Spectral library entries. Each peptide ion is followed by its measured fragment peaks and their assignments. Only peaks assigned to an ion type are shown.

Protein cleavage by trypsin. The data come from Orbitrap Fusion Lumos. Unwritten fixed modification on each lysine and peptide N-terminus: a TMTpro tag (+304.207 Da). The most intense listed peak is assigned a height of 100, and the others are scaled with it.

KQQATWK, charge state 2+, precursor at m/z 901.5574
305.21,38 = intact tag;
451.32,100 = y1;
637.40,67 = y2;
737.52,49 = b1;
738.45,46 = y3;
865.58,38 = b2;
892.56,53 = precursor-H2O^2+;
937.54,27 = y5;
993.63,39 = b3;
1064.67,39 = b4;
1065.60,47 = y6
Probability correct: 99%

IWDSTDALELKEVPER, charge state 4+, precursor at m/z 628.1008
159.09,13 = Imm-W;
175.12,28 = y1;
215.14,5 = int(LE-CO);
217.08,8 = int(TD);
243.13,7 = int(LE);
288.12,5 = int(TDA);
302.11,9 = int(WD);
305.21,22 = intact tag;
384.19,15 = y3-NH3;
390.30,19 = a1;
401.21,57 = y3;
418.30,100 = b1;
500.28,29 = y4;
531.32,41 = y6^2+;
587.86,39 = y7^2+;
604.37,31 = b2;
652.38,73 = y8^2+;
708.92,40 = y9^2+;
719.40,72 = b3;
744.44,33 = y10^2+;
788.42,22 = b4-H2O;
801.95,29 = y11^2+;
804.48,10 = int(ELKE);
806.43,19 = b4;
852.48,9 = y12^2+;
907.49,5 = b5;
1022.51,25 = b6;
1093.55,29 = b7
Probability correct: 99%

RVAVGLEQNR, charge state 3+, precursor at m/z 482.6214
175.12,68 = y1;
231.16,15 = b1^2+;
272.13,13 = y2-NH3;
305.22,29 = intact tag;
417.22,24 = y3;
515.32,40 = b7^2+;
543.36,31 = b2-NH3;
546.26,26 = y4;
614.39,30 = b3-NH3;
716.37,100 = y6;
886.48,34 = y8;
985.55,32 = y9
Probability correct: 99%

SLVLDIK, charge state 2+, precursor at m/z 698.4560
305.21,25 = intact tag;
364.25,5 = a1;
392.25,43 = b1;
451.32,64 = y1;
477.33,9 = a2;
487.32,10 = b2-H2O;
505.33,48 = b2;
564.40,69 = y2;
576.40,9 = a3;
604.40,66 = b3;
679.43,36 = y3;
689.45,10 = precursor-H2O^2+;
717.48,31 = b4;
792.52,43 = y4;
832.51,100 = b5;
891.58,14 = y5;
945.59,31 = b6;
1004.67,11 = y6
Probability correct: 99%

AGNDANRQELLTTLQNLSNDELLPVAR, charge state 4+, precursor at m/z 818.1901
175.12,12 = y1;
197.13,4 = int(PV);
215.14,3 = int(LT);
228.13,4 = int(NL);
242.15,4 = int(LQ);
243.11,7 = int(QN);
245.08,4 = int(DE);
246.16,8 = y2;
317.11,3 = int(SND);
356.19,5 = int(LQN);
359.12,4 = int(NDE);
376.25,5 = b1;
425.25,11 = y4-NH3;
442.28,100 = y4;
555.36,29 = y5;
566.29,4 = b8^2+;
630.81,39 = b9^2+;
662.34,12 = b4;
668.44,23 = y6;
687.36,63 = b10^2+;
743.90,64 = b11^2+;
785.42,24 = b12-H2O^2+;
794.42,35 = b12^2+;
794.92,41 = b12^2+ isotope;
797.49,27 = y7;
835.94,48 = b13-H2O^2+;
836.44,59 = b13-H2O^2+ isotope;
844.95,43 = b13^2+;
845.45,58 = b13^2+ isotope;
892.48,15 = y16^2+;
892.98,21 = y16^2+ isotope;
901.49,18 = b14^2+;
901.99,28 = b14^2+ isotope;
912.51,16 = y8;
965.52,22 = b15^2+;
966.02,33 = b15^2+ isotope;
1022.54,20 = b16^2+;
1023.04,35 = b16^2+ isotope;
1026.56,26 = y9;
1096.57,9 = y10-NH3;
1113.59,54 = y10;
1226.67,7 = y11;
1323.70,4 = y12-NH3;
1340.71,8 = y12;
1341.71,9 = y12 isotope
Probability correct: 99%

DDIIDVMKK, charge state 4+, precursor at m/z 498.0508
229.12,6 = int(DI);
305.21,9 = intact tag;
420.24,8 = b1;
442.31,43 = y2^2+;
451.32,39 = y1;
507.83,40 = y3^2+;
535.27,100 = b2;
557.37,15 = y4^2+;
614.88,41 = y5^2+;
620.36,9 = a3;
648.35,81 = b3;
761.44,7 = b4;
876.46,27 = b5
Probability correct: 99%